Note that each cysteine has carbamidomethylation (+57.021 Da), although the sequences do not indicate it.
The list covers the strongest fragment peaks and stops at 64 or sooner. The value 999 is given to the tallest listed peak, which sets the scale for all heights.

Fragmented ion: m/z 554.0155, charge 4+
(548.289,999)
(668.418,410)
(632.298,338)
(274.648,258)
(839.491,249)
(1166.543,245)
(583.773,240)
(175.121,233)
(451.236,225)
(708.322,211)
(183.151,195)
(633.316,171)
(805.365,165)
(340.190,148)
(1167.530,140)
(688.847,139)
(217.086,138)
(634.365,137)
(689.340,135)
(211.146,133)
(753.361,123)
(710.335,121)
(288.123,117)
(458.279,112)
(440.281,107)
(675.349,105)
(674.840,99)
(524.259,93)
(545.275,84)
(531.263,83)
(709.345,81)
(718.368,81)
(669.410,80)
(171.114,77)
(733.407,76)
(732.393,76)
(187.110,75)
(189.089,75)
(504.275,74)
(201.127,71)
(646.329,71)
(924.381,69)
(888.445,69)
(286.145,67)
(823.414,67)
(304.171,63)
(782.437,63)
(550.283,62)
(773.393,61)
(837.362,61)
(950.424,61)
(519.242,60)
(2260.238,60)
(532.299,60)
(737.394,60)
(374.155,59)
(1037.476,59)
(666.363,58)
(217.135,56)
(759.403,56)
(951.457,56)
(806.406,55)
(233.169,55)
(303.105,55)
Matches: {"TDAFSQHHLEPLECPFER": "99%"}
Calculated monoisotopic mass: 2212.0008 Da; Mass error: +14.5 ppm; Explained intensity: 52%; Bonds covered: 11 of 17; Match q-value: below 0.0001; Source protein: Paired box protein Pax-8 (PAX8, Q06710); Protein positions: 225-242
Assigned peaks:
175.121 → y1+
183.151 → PL-CO internal
189.089 → a2+
211.146 → PL internal
217.086 → b2+
274.648 → y4++
288.123 → b3+
304.171 → y2+
340.190 → LEP internal
451.236 → y3+
519.242 → b9++
524.259 → y8++
531.263 → y4-NH3+
548.289 → y4+
583.773 → b10++
632.298 → b11++
688.847 → b12++
708.322 → y5+
753.361 → b13++
837.362 → y6+
1037.476 → b9+
1166.543 → b10+

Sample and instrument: The sample material stems from Homo sapiens. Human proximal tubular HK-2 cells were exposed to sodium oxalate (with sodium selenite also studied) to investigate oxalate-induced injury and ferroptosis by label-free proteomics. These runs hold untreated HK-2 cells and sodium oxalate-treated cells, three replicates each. Sample details: strain: HK-2; material: cells; treatment: sodium oxalate. Digested with trypsin. Spectra were recorded on Q Exactive using HCD fragmentation.